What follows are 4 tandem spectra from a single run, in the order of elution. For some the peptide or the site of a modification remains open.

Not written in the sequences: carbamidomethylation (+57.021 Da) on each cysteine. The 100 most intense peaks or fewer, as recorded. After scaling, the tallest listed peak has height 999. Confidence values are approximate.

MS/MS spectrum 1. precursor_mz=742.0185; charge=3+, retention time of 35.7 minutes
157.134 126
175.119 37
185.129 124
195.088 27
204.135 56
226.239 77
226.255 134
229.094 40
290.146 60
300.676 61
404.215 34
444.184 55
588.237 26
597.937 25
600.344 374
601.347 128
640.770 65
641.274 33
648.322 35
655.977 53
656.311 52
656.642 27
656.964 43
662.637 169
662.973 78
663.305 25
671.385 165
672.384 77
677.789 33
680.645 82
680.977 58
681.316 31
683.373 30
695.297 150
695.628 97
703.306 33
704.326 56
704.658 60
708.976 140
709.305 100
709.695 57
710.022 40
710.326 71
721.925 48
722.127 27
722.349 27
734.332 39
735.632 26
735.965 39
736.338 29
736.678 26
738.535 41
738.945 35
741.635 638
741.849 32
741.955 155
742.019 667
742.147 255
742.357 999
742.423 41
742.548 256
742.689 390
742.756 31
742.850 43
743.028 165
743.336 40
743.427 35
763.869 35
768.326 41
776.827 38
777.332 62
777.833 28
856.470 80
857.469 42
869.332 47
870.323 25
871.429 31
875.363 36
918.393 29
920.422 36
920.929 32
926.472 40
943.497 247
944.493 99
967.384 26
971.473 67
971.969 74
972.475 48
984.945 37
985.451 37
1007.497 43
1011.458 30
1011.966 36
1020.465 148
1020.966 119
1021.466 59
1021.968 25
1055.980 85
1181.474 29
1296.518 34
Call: LAAEDENIKKDTDT(ph)PVAEGK 80%; alternatively LAAEDENIKKDT(ph)DTPVAEGK 10%
The doubt is over which residue is modified.
Identified fragments (first sequence):
742.357,parent+++ isotope
742.019,parent+++
742.689,parent+++ 2nd isotope
743.028,parent+++ 3rd isotope
1020.465,y18++
157.134,a2
185.129,b2
1020.966,y18++ isotope
1055.980,y19++
680.645,y18+++
971.969,y18-H3PO4++ isotope
971.473,y18-H3PO4++
300.676,y6++
704.658,y19+++ isotope
1021.466,y18++ 2nd isotope
680.977,y18+++ isotope
704.326,y19+++
204.135,y2
972.475,y18-H3PO4++ 2nd isotope
656.964,y17+++
985.451,y17++ isotope
984.945,y17++
920.422,y16++
1011.966,y18-H2O++ isotope
763.869,b14-H3PO4++
404.215,y4
920.929,y16++ isotope
871.429,y16-H3PO4++
681.316,y18+++ 2nd isotope
1011.458,y18-H2O++
683.373,y7-H3PO4
736.338,parent-NH3+++
722.349,b13++
736.678,parent-NH3+++ isotope
1021.968,y18++ 3rd isotope

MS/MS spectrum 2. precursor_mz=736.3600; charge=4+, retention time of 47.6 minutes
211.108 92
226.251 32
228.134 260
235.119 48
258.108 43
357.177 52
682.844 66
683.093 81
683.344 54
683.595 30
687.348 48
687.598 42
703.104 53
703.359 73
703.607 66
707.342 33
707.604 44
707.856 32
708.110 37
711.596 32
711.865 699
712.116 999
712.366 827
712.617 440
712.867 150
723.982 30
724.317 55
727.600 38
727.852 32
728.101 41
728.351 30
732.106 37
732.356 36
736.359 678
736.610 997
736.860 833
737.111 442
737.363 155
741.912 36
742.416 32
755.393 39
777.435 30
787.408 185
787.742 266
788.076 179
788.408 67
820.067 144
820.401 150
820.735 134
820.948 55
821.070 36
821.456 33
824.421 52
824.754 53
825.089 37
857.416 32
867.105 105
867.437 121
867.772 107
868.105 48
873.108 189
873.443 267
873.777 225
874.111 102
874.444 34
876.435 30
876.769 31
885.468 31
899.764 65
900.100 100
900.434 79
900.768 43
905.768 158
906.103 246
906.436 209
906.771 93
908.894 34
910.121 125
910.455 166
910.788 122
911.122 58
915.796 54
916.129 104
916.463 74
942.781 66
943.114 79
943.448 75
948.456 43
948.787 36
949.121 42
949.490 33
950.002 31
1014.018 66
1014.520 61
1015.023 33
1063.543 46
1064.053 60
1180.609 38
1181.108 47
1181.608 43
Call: VQEQPHVEQESAFSTRPSPARPVS(ph)AK 40%; alternatively VQEQPHVEQESAFSTRPS(ph)PARPVSAK 35%; alternatively VQEQPHVEQESAFS(ph)TRPSPARPVSAK 15%; alternatively VQEQPHVEQESAFST(ph)RPSPARPVSAK 5%
The doubt is over which residue is modified.
Identified fragments (first sequence):
712.116,parent-H3PO4++++ isotope
736.610,parent++++ isotope
736.860,parent++++ 2nd isotope
712.366,parent-H3PO4++++ 2nd isotope
711.865,parent-H3PO4++++
736.359,parent++++
737.111,parent++++ 3rd isotope
712.617,parent-H3PO4++++ 3rd isotope
228.134,b2
906.103,y24+++ isotope
906.436,y24+++ 2nd isotope
905.768,y24+++
820.401,y22+++ isotope
820.067,y22+++
820.735,y22+++ 2nd isotope
906.771,y24+++ 3rd isotope
211.108,b2-NH3
1014.018,y19-H3PO4++
1014.520,y19-H3PO4++ isotope
1064.053,y20-H3PO4++ isotope
820.948,y16-H3PO4++
357.177,b3
1181.108,y22-H3PO4++ isotope
1063.543,y20-H3PO4++
948.456,y25+++
1181.608,y22-H3PO4++ 2nd isotope
949.121,y25+++ 2nd isotope
1180.609,y22-H3PO4++
732.106,parent-NH3++++
948.787,y25+++ isotope
741.912,y14-H3PO4++
821.070,y22+++ 3rd isotope
732.356,parent-NH3++++ isotope
1015.023,y19-H3PO4++ 2nd isotope
949.490,y18-H3PO4++
821.456,y16-H3PO4++ isotope
711.596,y25++++
742.416,y14-H3PO4++ isotope
885.468,y17-H3PO4++
777.435,y15-H3PO4++

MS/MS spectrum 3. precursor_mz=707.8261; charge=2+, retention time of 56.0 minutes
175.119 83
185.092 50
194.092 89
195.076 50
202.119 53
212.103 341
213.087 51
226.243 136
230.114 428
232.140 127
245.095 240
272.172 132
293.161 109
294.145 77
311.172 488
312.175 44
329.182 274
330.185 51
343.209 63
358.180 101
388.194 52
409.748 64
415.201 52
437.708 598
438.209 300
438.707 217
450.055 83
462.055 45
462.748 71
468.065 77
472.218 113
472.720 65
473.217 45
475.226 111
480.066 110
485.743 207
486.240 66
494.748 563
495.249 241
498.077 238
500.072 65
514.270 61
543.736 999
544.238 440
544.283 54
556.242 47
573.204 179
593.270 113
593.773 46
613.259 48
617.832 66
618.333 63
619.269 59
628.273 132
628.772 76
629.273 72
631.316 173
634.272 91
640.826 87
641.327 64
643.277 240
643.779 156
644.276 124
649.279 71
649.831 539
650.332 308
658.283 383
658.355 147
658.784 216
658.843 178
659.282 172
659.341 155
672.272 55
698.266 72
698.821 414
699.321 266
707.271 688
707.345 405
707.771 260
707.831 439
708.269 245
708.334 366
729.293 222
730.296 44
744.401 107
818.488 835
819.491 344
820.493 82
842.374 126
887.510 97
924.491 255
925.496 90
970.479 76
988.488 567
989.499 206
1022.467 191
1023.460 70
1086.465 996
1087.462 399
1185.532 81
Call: QTVPM(ox)LGVSSS(ph)GR 60%; alternatively QTVPM(ox)LGVSS(ph)SGR 30%; alternatively QTVPM(ox)LGVS(ph)SSGR 10%
The doubt is over which residue is modified.
Identified fragments (first sequence):
543.736,y10++
1086.465,y10
988.488,y10-H3PO4
494.748,y10-H3PO4++
311.172,b3-H2O
544.238,y10++ isotope
230.114,b2
698.821,parent-H2O++
1087.462,y10 isotope
212.103,b2-H2O
329.182,b3
699.321,parent-H2O++ isotope
495.249,y10-H3PO4++ isotope
245.095,int PM(ox)
729.293,y7
989.499,y10-H3PO4 isotope
1022.467,y10-CH4SO
573.204,y5
631.316,y7-H3PO4
232.140,y2
842.374,y8
593.270,y11++
475.226,y5-H3PO4
744.401,y8-H3PO4
358.180,int PM(ox)L
175.119,y1
1185.532,y11
514.270,int PM(ox)LGV
672.272,y6
544.283,y11-H3PO4++
202.119,a2
388.194,y4-H3PO4
415.201,int PM(ox)LG
330.185,b3 isotope
213.087,b2-NH3
556.242,b5-NH3
593.773,y11++ isotope
730.296,y7 isotope
312.175,b3-H2O isotope

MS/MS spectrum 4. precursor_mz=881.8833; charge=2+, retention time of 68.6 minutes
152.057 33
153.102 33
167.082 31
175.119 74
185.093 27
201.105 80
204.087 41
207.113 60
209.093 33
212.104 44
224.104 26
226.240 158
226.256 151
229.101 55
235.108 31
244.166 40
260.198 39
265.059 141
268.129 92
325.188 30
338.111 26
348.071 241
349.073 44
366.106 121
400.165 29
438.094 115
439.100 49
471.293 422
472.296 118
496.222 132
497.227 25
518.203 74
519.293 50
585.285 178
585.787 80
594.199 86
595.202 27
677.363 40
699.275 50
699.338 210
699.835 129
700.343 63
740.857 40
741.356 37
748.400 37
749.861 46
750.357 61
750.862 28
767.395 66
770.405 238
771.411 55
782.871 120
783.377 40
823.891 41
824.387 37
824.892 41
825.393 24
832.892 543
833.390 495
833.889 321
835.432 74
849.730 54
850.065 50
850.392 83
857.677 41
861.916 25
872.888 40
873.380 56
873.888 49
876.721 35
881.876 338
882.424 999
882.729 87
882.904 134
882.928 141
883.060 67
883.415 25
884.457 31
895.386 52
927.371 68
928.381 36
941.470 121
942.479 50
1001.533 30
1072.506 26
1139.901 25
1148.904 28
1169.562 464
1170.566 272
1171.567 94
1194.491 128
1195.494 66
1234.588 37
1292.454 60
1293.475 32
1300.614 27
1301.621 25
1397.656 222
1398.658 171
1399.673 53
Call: S(ph)PTPMPMGNPSDPNLK 99%
Identified fragments:
832.892,parent-H3PO4++
833.390,parent-H3PO4++ isotope
1169.562,y11
471.293,y4
881.876,parent++
833.889,parent-H3PO4++ 2nd isotope
1170.566,y11 isotope
770.405,y7
1397.656,y13
699.338,y13++
585.285,y11++
1398.658,y13 isotope
265.059,b2
496.222,b5-H3PO4
699.835,y13++ isotope
1194.491,b12-H3PO4
366.106,b3
941.470,y9
472.296,y4 isotope
1171.567,y11 2nd isotope
268.129,b3-H3PO4
594.199,b5
585.787,y11++ isotope
201.105,int PM-CO
1195.494,b12-H3PO4 isotope
750.357,y14++ isotope
771.411,y7 isotope
229.101,int PM
1399.673,y13 2nd isotope
895.386,b9-H3PO4
942.479,y9 isotope
749.861,y14++
212.104,int NP
740.857,y14-H2O++
260.198,y2
741.356,y14-H2O++ isotope
167.082,b2-H3PO4
325.188,int PNL
400.165,int PMGN
750.862,y14++ 2nd isotope
1300.614,y12
185.093,int PS
595.202,b5 isotope
1072.506,y10
338.111,a3
497.227,b5-H3PO4 isotope
1301.621,y12 isotope

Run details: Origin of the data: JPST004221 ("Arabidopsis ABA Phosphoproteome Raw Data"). Sample species: Arabidopsis thaliana. The study tracks how the Arabidopsis phosphoproteome responds to abscisic acid over time in shoots and roots. Two-week-old wild-type Col-0 seedlings were treated with 50 µM ABA for 0, 15, 30 and 90 min, with three independent biological replicates per condition. Sample conditions: strain: Col-0; genotype: wild type; material: shoot; treatment: abscisic acid (ABA); dose: 50 µM; time: 90 min; extract: phosphopeptide enrichment (HAMMOC). Enzyme: trypsin. The peptide ions were fragmented by HCD; the mass spectrometer was Q Exactive.